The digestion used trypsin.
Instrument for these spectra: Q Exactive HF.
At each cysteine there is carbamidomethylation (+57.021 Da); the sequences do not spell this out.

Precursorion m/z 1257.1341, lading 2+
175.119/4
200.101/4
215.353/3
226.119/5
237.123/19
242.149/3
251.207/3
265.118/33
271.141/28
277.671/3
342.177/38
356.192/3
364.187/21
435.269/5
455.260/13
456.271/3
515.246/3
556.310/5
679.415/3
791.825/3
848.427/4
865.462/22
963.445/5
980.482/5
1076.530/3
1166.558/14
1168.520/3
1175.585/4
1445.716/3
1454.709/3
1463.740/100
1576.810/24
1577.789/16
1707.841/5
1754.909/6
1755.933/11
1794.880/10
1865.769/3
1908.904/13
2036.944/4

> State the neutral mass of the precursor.
From (m/z − 1.00728) × 2 we get 2512.254 Da.

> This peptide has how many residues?
It contains 21 residues.

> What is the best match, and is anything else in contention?
TYVLQNSMLPSIWDMGLELFR
Assignment confidence: very high

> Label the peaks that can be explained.
175.119 → y1
237.123 → a2
242.149 → int LQ
265.118 → b2
356.192 → int LQN
364.187 → b3
435.269 → y3
455.260 → int VLQN
848.427 → y7-NH3
865.462 → y7
963.445 → y8-NH3
980.482 → y8
1166.558 → y9
1445.716 → y12-H2O
1463.740 → y12
1576.810 → y13
1707.841 → y14
1794.880 → y15
1908.904 → y16
2036.944 → y17

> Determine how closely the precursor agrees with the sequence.
Theoretical m/z = 1257.1320, thus error = +1.7 ppm.

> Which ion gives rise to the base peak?
For m/z 1463.740, the assignment is y12: the last 12 residues (PSIWDMGLELFR), charge 1+.

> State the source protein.
Cullin-4B (CUL4B, Q13620), residues 313 to 333.

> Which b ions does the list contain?
b2 and b3.